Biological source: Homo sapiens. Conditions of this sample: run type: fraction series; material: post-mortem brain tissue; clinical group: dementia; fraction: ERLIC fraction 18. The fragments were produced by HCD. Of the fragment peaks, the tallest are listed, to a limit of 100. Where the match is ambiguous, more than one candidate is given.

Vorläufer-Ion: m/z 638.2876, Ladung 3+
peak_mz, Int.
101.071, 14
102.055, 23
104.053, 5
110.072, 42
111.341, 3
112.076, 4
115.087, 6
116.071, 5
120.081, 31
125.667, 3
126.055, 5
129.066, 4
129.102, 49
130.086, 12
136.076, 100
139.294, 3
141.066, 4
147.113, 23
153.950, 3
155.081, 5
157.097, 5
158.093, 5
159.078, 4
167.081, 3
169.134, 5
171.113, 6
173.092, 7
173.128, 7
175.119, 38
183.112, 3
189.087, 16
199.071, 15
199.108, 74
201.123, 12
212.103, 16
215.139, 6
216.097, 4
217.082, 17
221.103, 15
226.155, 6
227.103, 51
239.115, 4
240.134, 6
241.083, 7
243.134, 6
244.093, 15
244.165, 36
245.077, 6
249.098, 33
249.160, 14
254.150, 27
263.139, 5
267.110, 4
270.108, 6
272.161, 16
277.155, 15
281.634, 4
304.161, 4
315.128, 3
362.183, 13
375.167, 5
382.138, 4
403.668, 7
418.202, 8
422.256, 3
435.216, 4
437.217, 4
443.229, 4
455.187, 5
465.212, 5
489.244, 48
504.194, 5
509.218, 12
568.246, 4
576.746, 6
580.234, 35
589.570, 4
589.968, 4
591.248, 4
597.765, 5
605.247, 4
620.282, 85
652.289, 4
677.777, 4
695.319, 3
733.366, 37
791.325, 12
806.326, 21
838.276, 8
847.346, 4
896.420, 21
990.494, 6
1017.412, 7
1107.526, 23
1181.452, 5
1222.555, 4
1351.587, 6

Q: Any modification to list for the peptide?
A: No, there is none to report.

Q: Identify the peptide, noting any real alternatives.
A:
* PEPTHEDPNYLMANER | very high, 99%

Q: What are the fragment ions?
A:
imm(E): 102.055
imm(M): 104.053
imm(H): 110.072
imm(Y): 136.076
y1-17: 158.093
y1: 175.119
a2: 199.108
int. PN: 212.103
int. NE-28: 216.097
int. ED-28: 217.082
int. TH-18: 221.103
b2: 227.103
int. TH: 239.115
int. NE: 244.093
int. ED: 245.077
int. HE-18: 249.098
int. YL-28: 249.160
int. HE: 267.110
int. YL: 277.155
b5^2: 281.634
y2: 304.161
int. ANE: 315.128
int. PNY: 375.167
int. HED: 382.138
b7^2: 403.668
y3: 418.202
int. EPTH: 465.212
y4: 489.244
b9^2: 509.218
int. PTHED: 580.234
y5: 620.282
y6: 733.366
b7: 806.326
y7: 896.420
b9: 1017.412
y9: 1107.526
y10: 1222.555
y11: 1351.587

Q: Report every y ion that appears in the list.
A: y1, y2, y3, y4, y5, y6, y7, y9, y10 and y11.